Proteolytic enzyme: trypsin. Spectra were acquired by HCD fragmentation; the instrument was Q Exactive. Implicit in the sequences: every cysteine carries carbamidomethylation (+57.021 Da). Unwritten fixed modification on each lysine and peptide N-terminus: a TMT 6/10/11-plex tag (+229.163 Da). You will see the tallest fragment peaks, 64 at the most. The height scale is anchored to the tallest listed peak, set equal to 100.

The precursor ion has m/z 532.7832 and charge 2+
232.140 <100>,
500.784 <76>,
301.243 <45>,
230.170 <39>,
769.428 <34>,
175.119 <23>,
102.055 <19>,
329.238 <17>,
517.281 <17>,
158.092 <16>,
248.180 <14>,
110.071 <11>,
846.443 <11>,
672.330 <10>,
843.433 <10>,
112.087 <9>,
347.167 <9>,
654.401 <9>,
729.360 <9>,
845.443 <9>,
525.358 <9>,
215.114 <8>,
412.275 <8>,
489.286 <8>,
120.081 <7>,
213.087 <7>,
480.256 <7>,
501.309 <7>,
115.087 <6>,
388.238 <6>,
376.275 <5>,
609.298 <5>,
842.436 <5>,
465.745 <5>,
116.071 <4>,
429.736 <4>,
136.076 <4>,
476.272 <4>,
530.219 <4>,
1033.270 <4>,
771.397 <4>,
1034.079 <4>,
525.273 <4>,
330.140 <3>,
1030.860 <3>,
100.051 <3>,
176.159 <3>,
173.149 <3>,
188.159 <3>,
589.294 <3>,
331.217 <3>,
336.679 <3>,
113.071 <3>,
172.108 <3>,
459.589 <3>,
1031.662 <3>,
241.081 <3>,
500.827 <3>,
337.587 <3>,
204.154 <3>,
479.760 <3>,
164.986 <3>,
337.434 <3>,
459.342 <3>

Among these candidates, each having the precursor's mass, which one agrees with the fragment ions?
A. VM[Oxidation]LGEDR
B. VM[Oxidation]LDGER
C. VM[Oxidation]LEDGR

C = VM[Oxidation]LEDGR. In terms of matched b and y ions, the counts are 4 for A, 4 for B and 6 for C.

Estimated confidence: 99%
Labelled peaks: 175.119 -> y1 +R, 232.140 -> y2 +G, 347.167 -> y3 +D, 589.294 -> y5 +LE, 329.238 -> b1 +V, 476.272 -> b2 +M[Oxidation], 158.092 -> y1-17, 215.114 -> y2-17, 330.140 -> y3-17, 672.330 -> y6-64, 412.275 -> b2-64, 525.358 -> b3-64, 654.401 -> b4-64, 769.428 -> b5-64, 301.243 -> a1, 500.784 -> parent-64^2, 102.055 -> Imm-E, 112.087 -> Imm-R-17, 230.170 -> tag ion